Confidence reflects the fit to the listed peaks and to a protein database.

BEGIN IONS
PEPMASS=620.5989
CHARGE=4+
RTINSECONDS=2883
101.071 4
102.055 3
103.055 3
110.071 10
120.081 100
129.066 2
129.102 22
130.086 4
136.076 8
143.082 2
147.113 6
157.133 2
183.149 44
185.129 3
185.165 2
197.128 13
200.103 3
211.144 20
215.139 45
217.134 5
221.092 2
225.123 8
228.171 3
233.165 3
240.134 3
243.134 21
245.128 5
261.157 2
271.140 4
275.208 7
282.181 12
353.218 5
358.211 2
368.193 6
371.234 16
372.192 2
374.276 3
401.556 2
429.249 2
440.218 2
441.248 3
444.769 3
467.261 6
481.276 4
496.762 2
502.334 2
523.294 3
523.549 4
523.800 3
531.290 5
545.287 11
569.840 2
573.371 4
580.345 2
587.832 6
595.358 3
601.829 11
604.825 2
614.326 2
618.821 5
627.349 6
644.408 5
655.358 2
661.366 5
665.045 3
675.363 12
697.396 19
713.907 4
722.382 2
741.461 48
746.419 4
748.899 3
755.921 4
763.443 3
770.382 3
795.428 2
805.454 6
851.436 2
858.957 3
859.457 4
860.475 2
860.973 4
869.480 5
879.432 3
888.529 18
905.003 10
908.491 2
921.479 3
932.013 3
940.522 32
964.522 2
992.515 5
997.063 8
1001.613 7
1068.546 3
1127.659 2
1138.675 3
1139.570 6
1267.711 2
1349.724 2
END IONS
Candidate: ELFPIAAQVDKEHLFPAAQVKK
Reliability: near certain, 99%
Modified residues: none
Formula: C116H183N29O31
Mass error: +1.2 ppm
Source protein: Short-chain specific acyl-CoA dehydrogenase, mitochondrial (ACADS, P16219)
Taxon: Homo sapiens
Order not shown by the fragments: E1-L2, D10-K11
What each peak is:
  101.071 imm(Q)
  102.055 a1
  110.071 imm(H)
  120.081 imm(F)
  129.102 y1-H2O
  130.086 y1-NH3
  143.082 int. AA
  147.113 y1
  157.133 int. IA-CO
  183.149 int. PI-CO
  185.129 int. IA
  200.103 int. AQ
  211.144 int. PI
  215.139 a2
  217.134 int. FP-CO
  225.123 b2-H2O
  228.171 int. VK
  233.165 int. LF-CO
  240.134 int. PAA
  243.134 b2
  245.128 int. FP
  261.157 int. LF
  271.140 int. AAQ
  275.208 y2
  282.181 int. PIA
  353.218 int. PIAA
  358.211 int. LFP
  368.193 int. PAAQ
  371.234 y7(2+)
  372.192 b3-H2O
  374.276 y3
  429.249 int. FPIA
  444.769 y8(2+)
  467.261 int. PAAQV
  481.276 int. PIAAQ
  502.334 y4
  531.290 b14(3+)
  569.840 y10(2+)
  573.371 y5
  580.345 int. PIAAQV
  595.358 int. PAAQVK
  627.349 y17(3+)
  644.408 y6
  665.045 y18(3+)
  697.396 y19(3+)
  741.461 y7
  746.419 y20(3+)
  755.921 y13(2+)
  805.454 y14(2+)
  860.475 y15-H2O(2+)
  869.480 y15(2+)
  888.529 y8
  905.003 y16(2+)
  932.013 y17-NH3(2+)
  940.522 y17(2+)
  997.063 y18(2+)
  1001.613 y9
  1138.675 y10
  1267.711 y11

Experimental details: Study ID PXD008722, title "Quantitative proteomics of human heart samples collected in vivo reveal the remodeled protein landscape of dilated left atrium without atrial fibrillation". The specimen is from Homo sapiens. Conditions of this sample: material: right atrium biopsy; clinical group: mitral valve regurgitation; fraction: 5. enzyme=trypsin. Mass spectrometer Q Exactive, fragmentation HCD.